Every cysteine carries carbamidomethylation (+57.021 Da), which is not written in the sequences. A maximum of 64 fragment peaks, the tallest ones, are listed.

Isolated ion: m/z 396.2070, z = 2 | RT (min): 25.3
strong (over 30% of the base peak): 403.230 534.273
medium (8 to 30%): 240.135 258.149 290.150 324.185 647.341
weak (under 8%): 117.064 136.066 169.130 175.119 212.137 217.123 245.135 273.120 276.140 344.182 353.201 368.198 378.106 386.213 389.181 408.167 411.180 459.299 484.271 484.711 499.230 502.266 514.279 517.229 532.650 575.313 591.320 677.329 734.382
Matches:
  GSIMLDR [99%]
Mods: none | Mass error: -1.6 ppm | Protein match: Electrogenic sodium bicarbonate cotransporter 1 (Slc4a4, O88343) | Position in protein: 168-174 | Stretches of unproven order: none
Fragment assignments:
117.064,a2
175.119,y1
240.135,b3-H2O
258.149,b3
273.120,y2-NH3
290.150,y2
324.185,y5^2
389.181,b4
403.230,y3
502.266,b5
534.273,y4
734.382,y6

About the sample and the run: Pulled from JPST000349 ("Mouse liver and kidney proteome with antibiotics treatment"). Sample: Mus musculus. The digestion used trypsin. Measurements were performed with TripleTOF 5600 as the instrument.